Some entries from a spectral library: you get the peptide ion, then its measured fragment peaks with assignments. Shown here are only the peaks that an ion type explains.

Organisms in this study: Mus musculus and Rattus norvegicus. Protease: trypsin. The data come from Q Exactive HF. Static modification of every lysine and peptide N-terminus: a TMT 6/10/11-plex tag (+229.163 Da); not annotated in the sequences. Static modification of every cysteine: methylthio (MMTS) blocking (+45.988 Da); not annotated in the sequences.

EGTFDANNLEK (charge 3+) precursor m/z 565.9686
[120.080]=609 = imm(F)
[230.169]=894 = cleaved tag
[263.101]=76 = int FD
[331.216]=351 = a1
[359.210]=204 = b1
[376.273]=788 = y1
[416.231]=200 = b2
[487.305]=395 = y2-H2O
[489.283]=180 = a3
[499.269]=146 = b3-H2O
[505.315]=1000 = y2
[517.279]=448 = b3
[618.399]=193 = y3
[636.353]=102 = a4
[664.347]=207 = b4
[732.438]=66 = y4
[779.373]=775 = b5
[850.410]=236 = b6
[964.451]=207 = b7
[1061.468]=80 = b8-NH3
[1078.494]=177 = b8
How sure: 99%